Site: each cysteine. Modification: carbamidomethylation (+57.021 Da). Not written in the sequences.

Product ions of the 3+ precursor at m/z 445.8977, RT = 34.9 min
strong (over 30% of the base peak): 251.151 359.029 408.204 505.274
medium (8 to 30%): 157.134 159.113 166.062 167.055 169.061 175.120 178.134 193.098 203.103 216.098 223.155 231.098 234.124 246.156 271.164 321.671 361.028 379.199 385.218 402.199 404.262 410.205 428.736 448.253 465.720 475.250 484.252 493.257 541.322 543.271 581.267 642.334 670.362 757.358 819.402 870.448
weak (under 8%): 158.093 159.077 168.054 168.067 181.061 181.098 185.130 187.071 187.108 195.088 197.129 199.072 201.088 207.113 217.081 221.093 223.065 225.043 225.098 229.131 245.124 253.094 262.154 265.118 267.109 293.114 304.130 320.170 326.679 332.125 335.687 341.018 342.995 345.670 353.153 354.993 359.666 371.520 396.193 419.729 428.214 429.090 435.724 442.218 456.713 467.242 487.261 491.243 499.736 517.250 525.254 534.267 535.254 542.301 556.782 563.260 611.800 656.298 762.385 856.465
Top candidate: LHSQLDHGSVSR (prob. 0.99)
Elemental formula: C55H90N20O19
Monoisotopic mass: 1334.6691 Da
Share of listed intensity explained: 29%
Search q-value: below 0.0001
Taxon: Ruegeria pomeroyi
Stretches of unproven order: S3-Q4, S9-V10
Assignments: 175.120 is y1, 262.154 is y2, 448.253 is y4, 505.274 is y5, 642.334 is y6, 321.671 is y6++, 757.358 is y7, 870.448 is y8, 435.724 is y8++, 543.271 is y10++, 611.800 is y11++, 408.204 is y11+++, 251.151 is b2, 158.093 is y1-NH3, 245.124 is y2-NH3, 487.261 is y5-H2O, 491.243 is y9-NH3++, 534.267 is y10-H2O++, 320.170 is b3-H2O, 223.155 is a2
Probably co-isolated: EGYESVEHTKR [z=3] - 187.071 is b2, 404.262 is y3, 541.322 is y4, 670.362 is y5, 856.465 is y7

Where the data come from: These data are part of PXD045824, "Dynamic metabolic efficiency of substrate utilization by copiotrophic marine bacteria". Species listed for the study: Alteromonas macleodii and Ruegeria pomeroyi DSS-3. Sample conditions: strain: DSS-3; material: cells; medium: acetate. The digesting enzyme was trypsin. Analysis was carried out on Orbitrap Fusion.